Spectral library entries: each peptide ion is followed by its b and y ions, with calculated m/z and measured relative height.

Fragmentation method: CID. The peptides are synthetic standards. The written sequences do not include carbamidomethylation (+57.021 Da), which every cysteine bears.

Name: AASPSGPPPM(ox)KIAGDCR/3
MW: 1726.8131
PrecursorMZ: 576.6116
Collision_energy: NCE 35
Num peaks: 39
168.078 1 y2(2+)
175.119 1 y1
230.114 7 b3
254.103 2 y4(2+)
289.621 1 y5(2+)
327.166 1 b4
335.150 23 y2
346.163 1 y6(2+)
410.211 4 y7(2+)
414.198 2 b5
450.177 2 y3
471.220 8 b6
483.728 2 y8(2+)
507.198 17 y4
519.258 6 b11(2+)
532.255 6 y9(2+)
568.273 20 b7
578.235 1 y5
580.781 1 y10(2+)
611.318 11 b13(2+)
629.308 37 y11(2+)
639.829 1 b14(2+)
657.818 22 y12(2+)
665.325 1 b8
691.319 7 y6
697.343 13 b15(2+)
701.334 22 y13(2+)
749.861 100 y14(2+)
762.378 1 b9
777.358 1 b16(2+)
793.377 39 y15(2+)
819.414 1 y7
828.895 1 y16(2+)
909.413 2 b10
966.450 1 y8
1037.508 1 b11
1063.502 1 y9
1257.608 1 y11
1278.651 1 b14

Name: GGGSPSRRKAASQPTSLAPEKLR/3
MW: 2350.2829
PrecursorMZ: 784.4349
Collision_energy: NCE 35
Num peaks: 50
259.104 2 b4
273.174 1 y4(2+)
288.203 2 y2
300.148 1 b7(2+)
321.700 1 y5(2+)
356.156 3 b5
357.219 1 y6(2+)
378.199 3 b8(2+)
416.298 28 y3
442.246 4 b9(2+)
443.188 1 b6
457.277 2 y8(2+)
477.765 1 b10(2+)
513.284 14 b11(2+)
545.341 2 y4
556.327 15 y10(2+)
556.800 15 b12(2+)
599.290 4 b7
620.829 20 b13(2+)
642.393 31 y5
669.355 4 b14(2+)
699.391 3 y13(2+)
713.430 26 y6
755.391 9 b8
798.957 2 y15(2+)
819.937 6 b17(2+)
826.515 12 y7
855.456 37 b18(2+)
877.008 9 y16(2+)
883.486 1 b9
903.982 2 b19(2+)
913.547 23 y8
954.523 13 b10
968.503 100 b20(2+)
998.574 1 y18(2+)
1014.594 11 y9
1025.560 7 b11
1032.551 28 b21(2+)
1047.101 1 y19(2+)
1089.093 31 b22(2+)
1111.647 59 y10
1112.592 29 b12
1147.638 1 y22(2+)
1239.706 3 y11
1240.651 3 b13
1326.738 4 y12
1337.703 1 b14
1397.775 2 y13
1468.812 1 y14
1596.907 2 y15

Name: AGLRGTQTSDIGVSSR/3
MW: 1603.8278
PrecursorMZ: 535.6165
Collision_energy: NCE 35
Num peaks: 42
175.095 1 y3(2+)
175.119 1 y1
199.629 1 b4(2+)
228.140 1 b5(2+)
242.150 1 b3
253.140 1 y5(2+)
262.151 4 y2
309.682 5 y6(2+)
342.693 2 b7(2+)
349.183 22 y3
367.196 1 y7(2+)
393.217 6 b8(2+)
398.251 2 b4
410.712 3 y8(2+)
436.733 7 b9(2+)
448.251 22 y4
455.272 1 b5
461.235 5 y9(2+)
494.246 69 b10(2+)
505.273 100 y5
525.265 1 y10(2+)
550.788 38 b11(2+)
556.320 2 b6
575.789 1 y11(2+)
579.299 22 b12(2+)
604.299 1 y12(2+)
618.357 17 y6
628.833 20 b13(2+)
672.349 12 b14(2+)
682.350 1 y13(2+)
684.379 6 b7
715.865 1 b15(2+)
733.384 18 y7
738.892 1 y14(2+)
767.403 1 y15(2+)
785.426 3 b8
820.416 7 y8
872.458 2 b9
921.464 3 y9
987.485 13 b10
1049.522 1 y10
1157.591 1 b12

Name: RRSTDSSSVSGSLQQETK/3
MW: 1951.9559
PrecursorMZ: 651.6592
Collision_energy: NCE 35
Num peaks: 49
189.105 1 y3(2+)
248.160 12 y2
251.148 2 b4(2+)
253.134 1 y4(2+)
308.662 47 b5(2+)
313.210 2 b2
317.164 1 y5(2+)
352.178 3 b6(2+)
377.203 3 y3
395.694 4 b7(2+)
400.242 5 b3
417.222 3 y7(2+)
439.210 8 b8(2+)
445.733 1 y8(2+)
488.744 13 b9(2+)
489.249 6 y9(2+)
501.289 5 b4
505.262 7 y4
532.260 7 b10(2+)
560.771 8 b11(2+)
582.299 3 y11(2+)
604.287 21 b12(2+)
616.316 25 b5
633.320 27 y5
660.829 10 b13(2+)
669.331 5 y13(2+)
703.348 1 b6
724.858 33 b14(2+)
726.844 1 y14(2+)
746.404 5 y6
777.368 1 y15(2+)
788.887 20 b15(2+)
790.380 3 b7
833.436 7 y7
853.409 100 b16(2+)
877.412 2 b8
890.458 19 y8
903.932 12 b17(2+)
976.481 1 b9
977.490 18 y9
1063.513 1 b10
1076.558 3 y10
1120.534 1 b11
1163.590 2 y11
1250.622 1 y12
1320.650 1 b13
1337.654 14 y13
1452.681 1 y14
1640.761 1 y16